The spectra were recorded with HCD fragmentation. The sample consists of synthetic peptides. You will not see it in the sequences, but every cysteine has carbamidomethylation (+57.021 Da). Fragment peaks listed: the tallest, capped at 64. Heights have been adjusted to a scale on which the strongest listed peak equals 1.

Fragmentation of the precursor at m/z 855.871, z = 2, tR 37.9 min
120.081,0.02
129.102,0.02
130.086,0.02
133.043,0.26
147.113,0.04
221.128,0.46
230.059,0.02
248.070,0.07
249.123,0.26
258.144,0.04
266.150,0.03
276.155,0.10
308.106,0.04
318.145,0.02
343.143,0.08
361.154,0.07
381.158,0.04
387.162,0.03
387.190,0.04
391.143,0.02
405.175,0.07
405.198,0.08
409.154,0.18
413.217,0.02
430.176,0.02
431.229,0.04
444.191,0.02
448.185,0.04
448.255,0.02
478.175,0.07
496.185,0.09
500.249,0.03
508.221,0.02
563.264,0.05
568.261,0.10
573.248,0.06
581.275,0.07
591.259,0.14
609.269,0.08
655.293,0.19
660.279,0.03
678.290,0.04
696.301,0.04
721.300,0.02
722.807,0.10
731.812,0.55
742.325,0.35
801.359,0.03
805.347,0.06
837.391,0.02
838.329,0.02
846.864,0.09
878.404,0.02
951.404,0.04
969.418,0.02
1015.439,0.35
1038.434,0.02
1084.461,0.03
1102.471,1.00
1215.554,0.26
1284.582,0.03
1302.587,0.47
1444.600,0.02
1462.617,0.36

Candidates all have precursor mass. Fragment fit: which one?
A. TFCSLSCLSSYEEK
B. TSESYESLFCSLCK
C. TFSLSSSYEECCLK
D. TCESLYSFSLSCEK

Answer: A, TFCSLSCLSSYEEK. The b and y ion matches total 20 for A, 2 for B, 6 for C and 3 for D.

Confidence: almost certain, 99%
Fragment assignments:
y9	1102.471
y12++	731.812
y11	1302.587
a2	221.128
y12	1462.617
y8	1015.439
y6	742.325
imm C(cam)	133.043
b2	249.123
y10	1215.554
y5	655.293
b3	409.154
b5-H2O	591.259
y2	276.155
y12-H2O++	722.807
y4	568.261
p-H2O++	846.864
b4	496.185
CSL-H2O internal	343.143
b5	609.269
y3	405.198
a5	581.275
b4-H2O	478.175
CSL internal	361.154
CS internal	248.070
y13++	805.347
b6	696.301
FC internal	308.106
y1	147.113
b8-H2O	951.404
b6-H2O	678.290
y3-H2O	387.190
CSLS internal	448.185
a3	381.158
y2-H2O	258.144
y9-H2O	1084.461
y11-H2O	1284.582
b8	969.418
b9-H2O	1038.434
y12-H2O	1444.600
imm F	120.081
y1-H2O	129.102
b7-H2O	838.329
CS-H2O internal	230.059
y8++	508.221
y7-H2O	837.391
b3-H2O	391.143
y1-NH3	130.086